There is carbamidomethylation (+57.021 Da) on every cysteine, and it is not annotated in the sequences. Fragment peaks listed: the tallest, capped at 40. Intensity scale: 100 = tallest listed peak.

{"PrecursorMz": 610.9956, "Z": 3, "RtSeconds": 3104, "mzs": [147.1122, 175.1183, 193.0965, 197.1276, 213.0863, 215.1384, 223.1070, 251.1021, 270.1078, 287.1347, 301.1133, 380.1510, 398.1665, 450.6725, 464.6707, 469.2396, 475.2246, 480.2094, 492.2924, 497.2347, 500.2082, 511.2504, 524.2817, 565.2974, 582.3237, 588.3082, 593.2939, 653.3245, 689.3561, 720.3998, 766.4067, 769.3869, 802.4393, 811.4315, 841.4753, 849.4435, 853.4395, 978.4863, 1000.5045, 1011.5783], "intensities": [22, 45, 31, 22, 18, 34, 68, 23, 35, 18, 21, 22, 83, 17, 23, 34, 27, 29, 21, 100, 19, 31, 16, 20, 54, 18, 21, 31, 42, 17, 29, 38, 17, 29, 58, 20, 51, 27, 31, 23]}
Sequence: GTELNAPHGIPLDLLDR (60%)
What each peak is: y1 (175.1183) | y7 (841.4753) | y9 (1011.5783) | b3-H2O (270.1078) | b5-H2O (497.2347)

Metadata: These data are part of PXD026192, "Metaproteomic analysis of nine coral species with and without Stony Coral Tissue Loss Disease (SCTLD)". Conditions of this sample: organism: Dichocoenia stokesii; material: coral nubbin (tissue with skeleton). The proteins had been digested by trypsin. Source instrument: Orbitrap Fusion Lumos.